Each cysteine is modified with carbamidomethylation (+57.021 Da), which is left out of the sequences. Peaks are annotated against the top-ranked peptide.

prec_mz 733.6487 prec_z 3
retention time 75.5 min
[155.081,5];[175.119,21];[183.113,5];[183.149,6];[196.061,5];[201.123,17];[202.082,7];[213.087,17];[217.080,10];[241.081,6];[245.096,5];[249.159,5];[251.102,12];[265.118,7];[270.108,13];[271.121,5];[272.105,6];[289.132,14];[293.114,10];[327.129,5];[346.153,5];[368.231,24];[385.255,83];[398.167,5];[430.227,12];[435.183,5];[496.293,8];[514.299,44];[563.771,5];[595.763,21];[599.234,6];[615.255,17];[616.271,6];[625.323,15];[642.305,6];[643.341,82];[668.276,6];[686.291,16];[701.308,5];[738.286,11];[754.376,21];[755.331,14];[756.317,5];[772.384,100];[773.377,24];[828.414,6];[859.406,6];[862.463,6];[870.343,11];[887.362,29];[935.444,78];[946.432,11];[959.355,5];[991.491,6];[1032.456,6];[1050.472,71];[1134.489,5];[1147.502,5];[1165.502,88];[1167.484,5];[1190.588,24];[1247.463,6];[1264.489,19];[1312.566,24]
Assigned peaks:
ion	m/z
y1 +R	175.119
y3 +PL	385.255
y4 +E	514.299
y5 +E	643.341
y6 +E	772.384
y7 +Y	935.444
y8 +D	1050.472
y9 +D	1165.502
y10 +F	1312.566
b2 +CK	289.132
b3 +G	346.153
b6 +PGD	615.255
b7 +A	686.291
b9 +SN	887.362
b12 +FDD	1264.489
y3-NH3	368.231
y4-H2O	496.293
y5-H2O	625.323
y6-H2O	754.376
y8-H2O	1032.456
b2-H2O	271.121
b2-NH3	272.105
b7-H2O	668.276
b9-NH3	870.343
b9-H2O^2	435.183
b12-NH3	1247.463
internal GP	155.081
internal SN	202.082
internal YE-CO	265.118
internal PGD	270.108
internal YE	293.114
internal GPGD	327.129
Candidates:
1. CKGPGDASNFDDYEEEPLR (0.99)
Modifications: only the fixed ones; Elemental formula: C92H135N25O36S; Precursor mass error: +0.9 ppm; Backbone bonds with an ion: 13 of 18; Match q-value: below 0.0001; Neutral mass: 2197.924 Da; Order not shown by the fragments: C1-K2, P4-D6, S8-N9, P17-L18

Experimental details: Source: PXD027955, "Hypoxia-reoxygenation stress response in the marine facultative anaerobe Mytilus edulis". The sample was sourced from Mytilus edulis. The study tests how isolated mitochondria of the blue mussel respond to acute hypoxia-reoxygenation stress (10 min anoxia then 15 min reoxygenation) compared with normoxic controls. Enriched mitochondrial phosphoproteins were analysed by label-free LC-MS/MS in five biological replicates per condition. Sample conditions: material: digestive gland mitochondria; extract: phosphoprotein enrichment; treatment: normoxic control. Peptides were generated by digestion with trypsin. Instrument of acquisition: Q Exactive.